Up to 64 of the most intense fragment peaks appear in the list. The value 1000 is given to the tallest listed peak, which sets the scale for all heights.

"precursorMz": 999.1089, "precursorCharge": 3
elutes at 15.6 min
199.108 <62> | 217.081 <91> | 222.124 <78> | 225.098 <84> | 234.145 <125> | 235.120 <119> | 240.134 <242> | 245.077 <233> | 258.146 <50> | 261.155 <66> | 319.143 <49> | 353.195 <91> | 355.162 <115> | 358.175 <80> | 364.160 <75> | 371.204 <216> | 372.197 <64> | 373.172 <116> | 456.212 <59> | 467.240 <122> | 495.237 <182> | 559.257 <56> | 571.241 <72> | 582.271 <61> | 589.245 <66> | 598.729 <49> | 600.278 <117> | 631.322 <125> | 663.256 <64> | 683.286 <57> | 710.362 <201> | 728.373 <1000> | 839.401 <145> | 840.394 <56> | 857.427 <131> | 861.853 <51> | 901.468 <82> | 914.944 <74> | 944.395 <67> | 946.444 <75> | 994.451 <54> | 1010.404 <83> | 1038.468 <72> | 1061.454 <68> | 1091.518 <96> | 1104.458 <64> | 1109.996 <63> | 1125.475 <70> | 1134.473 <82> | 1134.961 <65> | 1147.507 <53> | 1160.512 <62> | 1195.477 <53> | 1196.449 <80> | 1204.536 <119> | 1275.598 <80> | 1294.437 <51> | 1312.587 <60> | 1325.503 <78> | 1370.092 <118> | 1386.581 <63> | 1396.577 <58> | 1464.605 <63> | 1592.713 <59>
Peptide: EKDTDSTGSPDRDGMQPSPHEPPYHSK (90%)
Elemental formula: C124H187N37O48S | Calculated mass: 2994.3050 Da | Intensity explained: 63% | Backbone bonds with an ion: 12 of 26 | Protein match: SH3-containing GRB2-like protein 3-interacting protein 1 (Sgip1, Q8VD37) | Protein positions: 19-45 | Organism: Mus musculus | Measured neutral mass: 2994.305 Da
Peaks accounted for:
199.108 <62> = unknown | 217.081 <91> = int DT | 222.124 <78> = unknown | 225.098 <84> = int HS | 234.145 <125> = y2+ | 235.120 <119> = int PH | 240.134 <242> = b2-H2O+ | 245.077 <233> = unknown | 258.146 <50> = b2+ | 261.155 <66> = unknown | 319.143 <49> = unknown | 353.195 <91> = y3-H2O+ | 355.162 <115> = b3-H2O+ | 358.175 <80> = int PPY | 364.160 <75> = int PHE | 371.204 <216> = y3+ | 372.197 <64> = unknown | 373.172 <116> = b3+ | 456.212 <59> = b4-H2O+ | 467.240 <122> = unknown | 495.237 <182> = int PPYH | 559.257 <56> = unknown | 571.241 <72> = b5-H2O+ | 582.271 <61> = int PPYHS | 589.245 <66> = b5+ | 598.729 <49> = unknown | 600.278 <117> = unknown | 631.322 <125> = y5+ | 663.256 <64> = unknown | 683.286 <57> = unknown | 710.362 <201> = y6-H2O+ | 728.373 <1000> = y6+ | 839.401 <145> = y7-H2O+ | 840.394 <56> = y7-NH3+ | 857.427 <131> = y7+ | 861.853 <51> = unknown | 901.468 <82> = unknown | 914.944 <74> = unknown | 944.395 <67> = b18-NH3++ | 946.444 <75> = unknown | 994.451 <54> = unknown | 1010.404 <83> = unknown | 1038.468 <72> = unknown | 1061.454 <68> = b20-NH3++ | 1091.518 <96> = y9+ | 1104.458 <64> = unknown | 1109.996 <63> = y20++ | 1125.475 <70> = b21-H2O++ | 1134.473 <82> = b21++ | 1134.961 <65> = unknown | 1147.507 <53> = unknown | 1160.512 <62> = y21++ | 1195.477 <53> = unknown | 1196.449 <80> = unknown | 1204.536 <119> = unknown | 1275.598 <80> = y11+ | 1294.437 <51> = unknown | 1312.587 <60> = unknown | 1325.503 <78> = unknown | 1370.092 <118> = unknown | 1386.581 <63> = b13-H2O+ | 1396.577 <58> = unknown | 1464.605 <63> = unknown | 1592.713 <59> = unknown

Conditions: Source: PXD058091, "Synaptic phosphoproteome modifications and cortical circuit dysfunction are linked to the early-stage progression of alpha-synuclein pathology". Source organism: Mus musculus. Experimental condition: strain: C57; material: sensorimotor cortex homogenate; treatment: alpha-synuclein preformed fibrils; time: 3 months post-injection; extract: phosphopeptide enrichment (PolyMAC). Digestion was done with trypsin. These are HCD spectra acquired on Orbitrap Fusion Lumos.